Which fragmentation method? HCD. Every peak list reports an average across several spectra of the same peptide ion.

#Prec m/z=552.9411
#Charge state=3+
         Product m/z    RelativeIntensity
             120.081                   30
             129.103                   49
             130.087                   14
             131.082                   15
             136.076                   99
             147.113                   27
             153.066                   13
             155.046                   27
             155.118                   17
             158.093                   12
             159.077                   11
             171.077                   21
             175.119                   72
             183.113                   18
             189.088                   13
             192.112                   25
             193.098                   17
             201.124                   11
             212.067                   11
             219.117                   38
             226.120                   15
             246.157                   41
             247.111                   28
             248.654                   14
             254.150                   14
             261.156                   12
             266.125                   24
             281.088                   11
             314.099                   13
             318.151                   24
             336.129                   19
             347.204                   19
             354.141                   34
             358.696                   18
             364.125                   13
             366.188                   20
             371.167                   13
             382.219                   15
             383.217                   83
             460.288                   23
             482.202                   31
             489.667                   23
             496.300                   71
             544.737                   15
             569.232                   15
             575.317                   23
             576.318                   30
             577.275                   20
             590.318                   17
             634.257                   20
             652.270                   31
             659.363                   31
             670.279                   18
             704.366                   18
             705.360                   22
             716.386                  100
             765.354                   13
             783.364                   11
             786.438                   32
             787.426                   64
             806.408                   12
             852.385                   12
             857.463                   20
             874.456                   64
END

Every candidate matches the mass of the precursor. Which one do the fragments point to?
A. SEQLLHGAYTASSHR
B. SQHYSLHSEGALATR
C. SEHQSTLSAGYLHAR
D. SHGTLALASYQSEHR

C
The matched b and y ions number 1 for A, 3 for B, 16 for C and 1 for D.

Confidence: secure
Peak identities: 131.082 -> internal SA-CO; 136.076 -> Imm-Y; 158.093 -> y1-NH3; 159.077 -> internal SA; 175.119 -> y1; 183.113 -> internal LS-H2O; 189.088 -> a2; 192.112 -> y3++; 201.124 -> internal LS; 246.157 -> y2; 248.654 -> y4++; 266.125 -> internal HQ; 336.129 -> b3-H2O; 354.141 -> b3; 358.696 -> y6++; 366.188 -> y3-NH3; 383.217 -> y3; 482.202 -> b4; 496.300 -> y4; 569.232 -> b5; 652.270 -> b6-H2O; 659.363 -> y5; 670.279 -> b6; 716.386 -> y6; 765.354 -> b7-H2O; 783.364 -> b7; 787.426 -> y7; 852.385 -> b8-H2O; 874.456 -> y8